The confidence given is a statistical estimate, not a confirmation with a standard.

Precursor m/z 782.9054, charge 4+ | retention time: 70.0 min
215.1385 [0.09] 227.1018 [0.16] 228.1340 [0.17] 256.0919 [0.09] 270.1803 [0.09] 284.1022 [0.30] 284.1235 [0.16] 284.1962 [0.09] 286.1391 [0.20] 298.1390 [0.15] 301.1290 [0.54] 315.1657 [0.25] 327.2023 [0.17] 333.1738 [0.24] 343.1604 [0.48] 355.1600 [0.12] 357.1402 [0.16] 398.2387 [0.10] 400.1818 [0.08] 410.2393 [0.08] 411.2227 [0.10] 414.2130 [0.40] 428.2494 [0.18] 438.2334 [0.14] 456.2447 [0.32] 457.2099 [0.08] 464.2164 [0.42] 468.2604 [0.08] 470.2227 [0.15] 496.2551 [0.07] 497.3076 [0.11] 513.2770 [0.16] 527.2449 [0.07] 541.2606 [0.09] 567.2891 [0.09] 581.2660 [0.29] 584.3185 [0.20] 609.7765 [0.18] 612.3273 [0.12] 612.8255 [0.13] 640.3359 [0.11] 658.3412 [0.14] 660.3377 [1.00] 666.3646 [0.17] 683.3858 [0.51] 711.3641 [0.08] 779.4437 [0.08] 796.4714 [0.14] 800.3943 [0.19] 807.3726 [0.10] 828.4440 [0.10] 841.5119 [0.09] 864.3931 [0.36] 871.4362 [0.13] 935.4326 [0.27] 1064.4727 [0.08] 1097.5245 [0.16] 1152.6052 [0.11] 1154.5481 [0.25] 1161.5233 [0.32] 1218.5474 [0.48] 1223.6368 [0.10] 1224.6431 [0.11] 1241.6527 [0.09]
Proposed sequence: WNLVAVITDGTAVLGLGDIGPEAGM(+15.99)PVMEGK at M+2
Probability: 0.99
Modifications: oxidation on M25
Explained intensity: 80%
Bond coverage: 16 of 30
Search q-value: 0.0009
From protein: Malic protein NAD-binding protein (Cthe_0344, A3DCA3)
Precursor neutral mass: 3127.592 Da (M+2 peak)
Peak assignments:
215.1385 [0.09](int IT) 227.1018 [0.16](int PE) 228.1340 [0.17](int NL) 256.0919 [0.09](?) 270.1803 [0.09](int VAV) 284.1022 [0.30](b2-NH3) 284.1235 [0.16](int GPE) 284.1962 [0.09](int LVA) 286.1391 [0.20](int LGD) 298.1390 [0.15](int PEA) 301.1290 [0.54](b2) 315.1657 [0.25](y3-H2O) 327.2023 [0.17](int NLV) 333.1738 [0.24](y3) 343.1604 [0.48](int GLGD) 355.1600 [0.12](int GPEA) 357.1402 [0.16](?) 398.2387 [0.10](int NLVA) 400.1818 [0.08](?) 410.2393 [0.08](?) 411.2227 [0.10](?) 414.2130 [0.40](b3) 428.2494 [0.18](?) 438.2334 [0.14](?) 456.2447 [0.32](?) 457.2099 [0.08](int PVME) 464.2164 [0.42](y4) 468.2604 [0.08](?) 470.2227 [0.15](?) 496.2551 [0.07](b4-NH3) 497.3076 [0.11](?) 513.2770 [0.16](b4) 527.2449 [0.07](?) 541.2606 [0.09](?) 567.2891 [0.09](b5-NH3) 581.2660 [0.29](y11++) 584.3185 [0.20](b5) 609.7765 [0.18](y12++) 612.3273 [0.12](?) 612.8255 [0.13](?) 640.3359 [0.11](?) 658.3412 [0.14](?) 660.3377 [1.00](y6) 666.3646 [0.17](b6-NH3) 683.3858 [0.51](b6) 711.3641 [0.08](?) 779.4437 [0.08](b7-NH3) 796.4714 [0.14](b7) 800.3943 [0.19](y8-CH4SO) 807.3726 [0.10](y7) 828.4440 [0.10](?) 841.5119 [0.09](?) 864.3931 [0.36](y8) 871.4362 [0.13](y9-CH4SO) 935.4326 [0.27](y9) 1064.4727 [0.08](y10) 1097.5245 [0.16](y11-CH4SO) 1152.6052 [0.11](b11-H2O) 1154.5481 [0.25](y12-CH4SO) 1161.5233 [0.32](y11) 1218.5474 [0.48](y12) 1223.6368 [0.10](b12-H2O) 1224.6431 [0.11](b12-H2O M+1) 1241.6527 [0.09](b12)

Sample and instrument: Sample details: organism: SEM1b microbial consortium (Ruminiclostridium thermocellum, Coprothermobacter proteolyticus, Methanothermobacter thermautotrophicus and others); material: cells from culture; medium: spruce cellulose medium; time: 18 h. Proteins were subjected to digestion with trypsin. Peptides were fragmented with HCD and the spectra were recorded on Q Exactive.